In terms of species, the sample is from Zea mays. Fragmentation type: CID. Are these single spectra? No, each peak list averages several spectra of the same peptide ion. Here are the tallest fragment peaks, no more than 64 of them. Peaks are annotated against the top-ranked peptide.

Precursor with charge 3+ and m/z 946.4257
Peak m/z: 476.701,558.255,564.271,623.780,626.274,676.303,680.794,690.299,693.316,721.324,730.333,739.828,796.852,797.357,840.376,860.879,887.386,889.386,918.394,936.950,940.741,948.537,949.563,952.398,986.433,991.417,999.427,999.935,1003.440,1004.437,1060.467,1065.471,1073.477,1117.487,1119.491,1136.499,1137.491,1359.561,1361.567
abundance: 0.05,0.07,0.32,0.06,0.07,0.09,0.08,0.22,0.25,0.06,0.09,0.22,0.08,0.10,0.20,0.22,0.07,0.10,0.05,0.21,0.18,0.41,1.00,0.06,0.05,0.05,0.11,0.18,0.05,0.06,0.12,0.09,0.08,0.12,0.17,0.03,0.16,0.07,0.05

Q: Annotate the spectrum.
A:
476.70	b7²⁺
558.26	b4
564.27	y4
676.30	y5-NH3
690.30	b11²⁺
693.32	y5
721.32	b5
739.83	b12²⁺
796.85	b13²⁺
797.36	b13²⁺ M+1
840.38	y6
860.88	b14²⁺
889.39	b15²⁺
940.74	precursor-NH3³⁺
952.40	b7
986.43	y7-NH3
999.43	b17²⁺
999.94	b17²⁺ M+1
1003.44	y7
1004.44	y7 M+1
1060.47	y8
1065.47	b8
1117.49	y9
1119.49	b9-NH3
1136.50	b9
1137.49	b19²⁺
1359.56	y11
1361.57	b11-H2O

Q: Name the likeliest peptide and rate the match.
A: {"KHEYYC(cam)AIANEVNQGGYFEPEYR": "99%"}

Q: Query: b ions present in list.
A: b4, b5, b7, b8, b9, b11, b12, b13, b14, b15, b17 and b19.

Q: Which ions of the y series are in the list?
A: y4, y5, y6, y7, y8, y9 and y11.

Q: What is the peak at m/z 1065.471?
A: m/z 1065.471 is labelled b8, which refers to the first 8 residues (KHEYYCAI), charge 1+.